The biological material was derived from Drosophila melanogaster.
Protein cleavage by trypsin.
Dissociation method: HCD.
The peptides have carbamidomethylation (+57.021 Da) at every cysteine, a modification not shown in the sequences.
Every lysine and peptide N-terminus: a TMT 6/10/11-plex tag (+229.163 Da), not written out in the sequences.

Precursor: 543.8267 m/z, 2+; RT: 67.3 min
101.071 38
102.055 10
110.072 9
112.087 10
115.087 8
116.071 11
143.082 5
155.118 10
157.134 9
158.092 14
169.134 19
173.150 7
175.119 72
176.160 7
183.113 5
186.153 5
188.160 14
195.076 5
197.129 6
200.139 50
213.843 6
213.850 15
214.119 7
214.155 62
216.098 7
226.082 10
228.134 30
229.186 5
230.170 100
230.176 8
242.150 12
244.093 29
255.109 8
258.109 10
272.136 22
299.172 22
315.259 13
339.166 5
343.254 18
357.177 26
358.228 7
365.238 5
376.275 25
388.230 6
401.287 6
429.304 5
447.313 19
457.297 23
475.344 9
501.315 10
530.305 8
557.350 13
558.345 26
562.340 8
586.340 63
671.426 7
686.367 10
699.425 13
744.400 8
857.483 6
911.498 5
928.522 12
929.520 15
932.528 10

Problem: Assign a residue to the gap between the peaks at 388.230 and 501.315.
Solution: The residue matching the gap of 113.085 is leucine or isoleucine (L/I), residue mass 113.084.

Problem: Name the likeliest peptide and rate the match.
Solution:
- INEIVNR: strong, 90%

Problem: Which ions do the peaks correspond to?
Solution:
whole tag: 230.170
y1: 175.119
b3: 586.340
NEI internal: 357.177
a3: 558.345
b2: 457.297
y2-17: 272.136
b1: 343.254
y1-17: 158.092
b4: 699.425
a1: 315.259
imm(E): 102.055
y4: 501.315
imm(R-17): 112.087
y6: 744.400
a4: 671.426
y3: 388.230
NEI-18 internal: 339.166
a2: 429.304

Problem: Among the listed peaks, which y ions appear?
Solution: y1, y3, y4 and y6.